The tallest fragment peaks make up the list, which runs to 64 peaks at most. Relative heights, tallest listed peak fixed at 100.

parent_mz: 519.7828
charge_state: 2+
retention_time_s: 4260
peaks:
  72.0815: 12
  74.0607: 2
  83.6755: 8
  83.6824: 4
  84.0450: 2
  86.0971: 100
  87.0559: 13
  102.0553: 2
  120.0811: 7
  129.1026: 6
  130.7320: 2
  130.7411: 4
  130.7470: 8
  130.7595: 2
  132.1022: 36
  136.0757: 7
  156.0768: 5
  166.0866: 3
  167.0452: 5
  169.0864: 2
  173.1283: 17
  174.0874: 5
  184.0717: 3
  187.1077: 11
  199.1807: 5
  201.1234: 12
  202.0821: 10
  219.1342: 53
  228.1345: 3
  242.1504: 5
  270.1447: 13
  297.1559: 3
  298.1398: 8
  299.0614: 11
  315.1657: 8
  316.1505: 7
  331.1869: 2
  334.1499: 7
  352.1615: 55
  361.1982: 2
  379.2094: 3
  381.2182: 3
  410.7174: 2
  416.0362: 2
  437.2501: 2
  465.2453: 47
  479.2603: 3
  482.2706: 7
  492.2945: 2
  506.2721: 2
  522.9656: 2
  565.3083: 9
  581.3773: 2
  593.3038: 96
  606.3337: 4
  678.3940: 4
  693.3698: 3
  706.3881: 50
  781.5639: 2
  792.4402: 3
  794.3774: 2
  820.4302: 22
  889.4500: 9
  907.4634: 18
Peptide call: DVHIQINSI, 99%
Molecular formula: C45H75N13O15 | Monoisotopic mass: 1037.5506 Da | Backbone bonds with an ion: 6 of 8 | Protein match: E3 ubiquitin-protein ligase RNFT1 (RNFT1, Q5M7Z0) | Protein positions: 78-86 | Measured neutral mass: 1037.551 Da
Fragment annotation: V immonium 72.0815; Q-NH3 immonium 84.0450; L/I immonium 86.0971; N immonium 87.0559; y1 132.1022; int. NS-CO 174.0874; int. NS-H2O 184.0717; a2 187.1077; y2-H2O 201.1234; int. NS 202.0821; y2 219.1342; int. IN 228.1345; int. IQ 242.1504; b5(2+) 297.1559; y3-H2O 315.1657; y3-NH3 316.1505; b3-H2O 334.1499; b3 352.1615; int. HIQ 379.2094; b7(2+) 410.7174; a4 437.2501; b4 465.2453; int. HIQI 492.2945; a5 565.3083; b5 593.3038; a6 678.3940; b6 706.3881; a7 792.4402; b7 820.4302; b8-H2O 889.4500; b8 907.4634

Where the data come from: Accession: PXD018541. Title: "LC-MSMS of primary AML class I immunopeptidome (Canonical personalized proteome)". Organism of origin: Homo sapiens. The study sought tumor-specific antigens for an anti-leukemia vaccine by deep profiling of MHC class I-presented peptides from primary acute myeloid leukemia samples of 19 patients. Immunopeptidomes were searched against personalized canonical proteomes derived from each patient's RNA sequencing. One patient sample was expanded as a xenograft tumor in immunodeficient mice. The analysis was done without digesting the sample with a protease. Recorded on Q Exactive HF.